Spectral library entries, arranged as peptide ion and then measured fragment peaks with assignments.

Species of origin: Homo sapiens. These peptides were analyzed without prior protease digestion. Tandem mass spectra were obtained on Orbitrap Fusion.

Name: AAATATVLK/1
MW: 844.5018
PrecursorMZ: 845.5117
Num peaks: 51
142.459 27
143.081 66 b2
143.466 20
145.097 28
147.113 30 y1
169.097 27
173.092 104
173.438 235
173.448 139
185.469 35
192.363 29
214.119 46 b3
226.119 73 internal-AAT-18
239.028 32
244.130 51 internal-AAT
254.150 37
256.129 81 internal-TAT-18
260.196 174 y2
274.140 65 internal-TAT
297.156 357 b4-18
315.167 225 b4
317.391 54
317.419 53
323.172 42
325.188 42
327.167 156
359.266 71 y3
368.193 279 b5-18
380.193 129
386.204 173 b5
396.224 55
398.204 165
416.218 44
422.571 52
422.641 44
424.219 49
451.233 262
460.314 180 y4
469.242 460 b6-18
479.262 163
487.252 95 b6
497.273 97
512.699 59
550.298 232
568.310 273 b7-18
586.319 51 b7
653.360 48
714.394 63
732.402 999
801.458 232
827.494 126 precursor-18
Estimated confidence: firm, 99%

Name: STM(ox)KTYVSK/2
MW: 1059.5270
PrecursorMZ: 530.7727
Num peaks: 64
113.071 33
116.071 70
129.102 288 y1-18
131.082 55
143.082 86
147.113 191 y1
159.077 56
161.092 89 a2
187.145 39
189.088 67 b2
212.140 62
216.135 89 y2-18
226.156 35
234.145 311 y2
254.150 55
259.165 155
265.118 47
276.138 60
333.214 68 y3
363.208 36
404.733 57
429.248 57
496.278 90 y4
501.267 41 b5-64
565.268 32 b5
568.321 42
575.322 45
579.312 57 y5-18
585.349 49
597.324 320 y5
646.322 43
664.334 55 b6-64
668.386 76
707.400 68
708.378 138
710.321 39 b6-18
710.394 35
725.410 999
728.332 41 b6
735.400 39
745.389 42
763.402 64 b7-64
772.375 60
779.417 44
789.404 348
808.458 308 y7-64
821.472 34
822.462 69
827.399 37 b7
838.492 425
850.452 95
868.464 46
872.457 272 y7
886.452 49
902.491 199
909.508 94 y8-64
914.455 36
943.493 65
951.496 32
973.502 78 y8
978.538 162
996.547 701
1042.533 95
1060.552 373
Estimated confidence: firm, 99%

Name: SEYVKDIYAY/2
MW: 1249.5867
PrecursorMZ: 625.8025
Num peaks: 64
101.071 57
102.055 68 imm. E
120.082 36
125.290 40
126.663 33
129.067 42
129.103 282
134.139 34
134.146 35
134.153 36
134.158 55
136.076 999 imm. Y
143.052 37
148.690 45
152.675 41
157.282 42
160.471 43
165.055 397
173.443 524
182.066 42
182.081 831 y1
189.088 205 a2
217.082 450 b2
218.522 53
220.296 50
229.120 55
239.096 65
240.134 73
241.083 50
242.028 70
243.136 54
245.079 64
253.120 226 y2
255.635 57
281.473 58
292.130 97
293.114 76
315.338 106
315.373 107
315.397 105
376.340 61
380.147 181 b3
389.234 105
419.894 70
474.262 74
484.323 92
492.886 64
494.273 68
512.321 228
591.314 96
597.409 487
619.352 76
620.095 72
653.370 82
681.359 79
697.576 79
722.342 313 b6
740.358 82
835.426 422 b7
876.060 142
876.157 103
876.459 122
979.314 95
1249.644 597
Estimated confidence: firm, 99%

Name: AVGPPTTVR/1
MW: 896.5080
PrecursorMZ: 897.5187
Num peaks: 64
155.082 67 internal-GP
158.092 22
171.113 35 b2
173.443 125
175.119 333 y1
228.134 57 b3
252.135 64 internal-GPP
274.188 90 y2
278.150 74 internal-PPT-18
282.146 146
296.161 76 internal-PPT
297.192 32 a4
323.172 45
325.188 74 b4
335.171 84
341.219 85
353.182 78 internal-GPPT
358.209 22
375.235 57 y3
379.198 49
389.150 40
397.210 62 internal-PPTT
418.209 64
434.241 24
436.220 81
442.303 61
452.253 57
454.232 55
456.212 25
468.281 26
478.267 64
496.277 72 internal-PPTTV
505.277 27 b6-18
509.271 27
513.304 93
514.287 27
523.288 52 b6
535.288 94
553.302 102
556.310 140 y5-17
573.337 59 y5
588.316 24
606.325 121 b7-18
609.338 52
610.357 184
624.337 103 b7
635.354 26
653.364 461 y6-17
666.357 65
670.390 243 y6
692.374 53
705.393 79 b8-18
710.385 589 y7-17
723.406 63 b8
727.408 117 y7
809.462 25
826.482 26 y8
831.353 53
835.480 74
853.488 999
855.496 99
862.480 192
879.510 283 precursor-18
880.490 336 precursor-17
Estimated confidence: firm, 99%

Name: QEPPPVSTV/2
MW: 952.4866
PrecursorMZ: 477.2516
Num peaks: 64
102.055 90 imm. E
110.072 190
116.071 98
118.086 238 y1
125.071 75
126.055 170
129.066 83
129.102 393
136.076 325
143.082 165
153.103 195
161.093 198
167.082 99
167.119 76
169.134 141
173.129 106
173.446 257
181.098 240
189.087 302
195.077 272
195.113 354
197.130 70
203.609 65
213.088 98
219.134 534 y2
230.114 223 a2
240.099 179 b2-18
241.083 168 b2-17
243.135 78
245.096 768
258.110 96 b2
266.151 176
266.187 90
270.145 497
294.182 445 internal-PPV
315.610 91
315.633 99
330.691 202
337.153 311 b3-18
338.136 77 b3-17
346.144 112
355.162 341 b3
362.176 217
363.204 307
363.239 660
381.215 220 internal-PPVS
391.235 999 internal-PPPV
395.230 72
420.171 75
420.206 85
420.273 82
423.199 220
434.205 236 b4-18
452.215 912 b4
460.255 902
496.298 64
543.294 114
549.269 180 b5
563.323 351
599.344 83 y6
629.375 74
648.338 147 b6
660.375 141
735.370 89 b7
Estimated confidence: firm, 99%

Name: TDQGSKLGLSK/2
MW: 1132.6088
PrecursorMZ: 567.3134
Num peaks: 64
101.071 185 imm. Q
129.066 61
129.103 331 y1-18
130.086 112 y1-17
133.061 40
145.098 35
147.113 171 y1
171.077 152
171.114 28 internal-LG
173.057 34
189.087 191 a2
199.109 39
216.135 125 y2-18
217.083 231 b2
234.110 39
234.146 307 y2
244.094 72 internal-DQ
345.142 41 b3
347.231 35 y3
386.242 46 y4-18
395.248 41 y8^2
402.163 29 b4
404.251 259 y4
412.295 38 internal-KLGL
441.266 27
441.756 53
443.263 26
450.270 327 y9-18^2
450.763 507 y9-17^2
459.275 150 y9^2
477.279 34
479.265 46
497.273 68
499.273 35
499.325 71 y5-18
508.278 41 y10-17^2
517.338 311 y5
517.778 68
528.352 26
538.338 32
554.297 45
556.348 65
639.383 87
643.383 45
645.430 123 y6
661.391 34
667.378 65
684.409 39
712.364 55 b7-18
732.464 212 y7
736.407 40
754.422 41
771.483 77
787.398 54 b8
789.485 999 y8
872.486 44
882.510 66
899.531 83 y9-18
900.518 437 y9-17
917.545 231 y9
934.523 59
1019.557 54
1032.580 398 y10
1115.606 210
Estimated confidence: firm, 99%